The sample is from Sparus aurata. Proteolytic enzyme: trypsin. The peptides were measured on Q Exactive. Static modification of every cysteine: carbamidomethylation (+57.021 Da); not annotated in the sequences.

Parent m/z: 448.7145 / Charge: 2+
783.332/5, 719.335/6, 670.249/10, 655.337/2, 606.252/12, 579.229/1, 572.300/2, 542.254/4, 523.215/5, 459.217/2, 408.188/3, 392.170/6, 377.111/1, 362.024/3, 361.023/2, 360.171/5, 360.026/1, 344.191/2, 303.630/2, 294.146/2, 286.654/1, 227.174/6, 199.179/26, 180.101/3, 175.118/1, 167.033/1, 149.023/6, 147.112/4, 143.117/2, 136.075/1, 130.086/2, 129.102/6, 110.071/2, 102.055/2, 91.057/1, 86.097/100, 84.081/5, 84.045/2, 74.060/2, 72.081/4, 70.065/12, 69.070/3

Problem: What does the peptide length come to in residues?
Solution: 7 residues in total.

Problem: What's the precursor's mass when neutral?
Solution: The neutral mass is 895.414 Da, from (m/z − 1.00728) × 2.

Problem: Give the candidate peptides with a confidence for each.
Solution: ILM[Oxidation]DNM[Oxidation]K (0.99)

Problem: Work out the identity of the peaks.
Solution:
| m/z | ion |
|---|---|
| 147.112 | y1 |
| 294.146 | y2 |
| 408.188 | y3 |
| 523.215 | y4 |
| 670.249 | y5 |
| 783.332 | y6 |
| 392.170 | y6^2 |
| 227.174 | b2 |
| 129.102 | y1-H2O |
| 130.086 | y1-NH3 |
| 344.191 | y3-CH4SO |
| 459.217 | y4-CH4SO |
| 606.252 | y5-CH4SO |
| 719.335 | y6-CH4SO |
| 360.171 | y6-CH4SO^2 |
| 199.179 | a2 |
| 377.111 | M[Oxidation]DN internal |
| 84.081 | imm. K-NH3 |
| 86.097 | imm. L/I |

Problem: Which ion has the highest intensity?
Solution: m/z 86.097 is labelled imm. L/I, which refers to the immonium ion of leucine or isoleucine.

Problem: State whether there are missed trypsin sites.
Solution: Missed sites: 0.

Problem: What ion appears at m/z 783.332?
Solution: It is y6 at m/z 783.332: the last 6 residues (LMDNMK), charge 1+.